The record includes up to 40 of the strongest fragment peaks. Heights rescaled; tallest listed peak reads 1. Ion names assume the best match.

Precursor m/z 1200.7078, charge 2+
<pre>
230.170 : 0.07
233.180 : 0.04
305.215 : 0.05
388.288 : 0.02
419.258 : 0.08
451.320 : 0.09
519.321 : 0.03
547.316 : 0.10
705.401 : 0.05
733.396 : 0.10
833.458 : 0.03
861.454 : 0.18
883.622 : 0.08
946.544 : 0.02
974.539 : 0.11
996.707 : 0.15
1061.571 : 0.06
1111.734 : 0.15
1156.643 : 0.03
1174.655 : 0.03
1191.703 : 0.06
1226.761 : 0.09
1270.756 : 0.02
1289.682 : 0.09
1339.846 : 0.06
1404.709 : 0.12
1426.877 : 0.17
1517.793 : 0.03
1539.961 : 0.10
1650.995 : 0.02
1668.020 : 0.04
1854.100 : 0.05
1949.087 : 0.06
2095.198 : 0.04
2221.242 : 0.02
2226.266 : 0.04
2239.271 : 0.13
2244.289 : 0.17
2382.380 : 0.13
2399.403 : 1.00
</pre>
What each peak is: 861.454: b(4), 1426.877: y(7), 996.707: y(3), 1111.734: y(4), 1404.709: b(9), 974.539: b(5), 1539.961: y(8), 547.316: b(2), 733.396: b(3), 451.320: y(1), 1226.761: y(5), 1289.682: b(8), 883.622: y(2), 419.258: b(1), 1061.571: b(6), 1339.846: y(6), 1191.703: prec-H2O^2+, 305.215: cleaved tag, 705.401: a(3), 1854.100: y(10), 1668.020: y(9), 1517.793: b(10), 833.458: a(4), 519.321: a(2), 1156.643: b(7)-H2O, 1174.655: b(7), 1650.995: y(9)-NH3, 946.544: a(5)
Hits:
1. [TMTpro]-NQWQLSLDDLK[TMTpro]K[TMTpro] (prob. 0.99)
Modifications: a TMTpro tag on the N-terminus, a TMTpro tag on K11 and a TMTpro tag on K12; Chemical formula: C90[13C]21H181N21[15N]6O30; Precursor error: +0.7 ppm; Matched intensity: 55%; Backbone bonds with an ion: 11 of 11; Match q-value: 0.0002; Protein match: 2',3'-cyclic-nucleotide 3'-phosphodiesterase (Cnp, P13233); Protein positions: 164-175; Organism: Rattus norvegicus; Neutral mass: 2399.401 Da; Stretches of unproven order: none

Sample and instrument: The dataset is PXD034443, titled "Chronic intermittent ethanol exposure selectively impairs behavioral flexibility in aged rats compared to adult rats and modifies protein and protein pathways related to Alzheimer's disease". Source species: Rattus norvegicus. Protein digestion was performed with trypsin. Spectra from Q Exactive HF.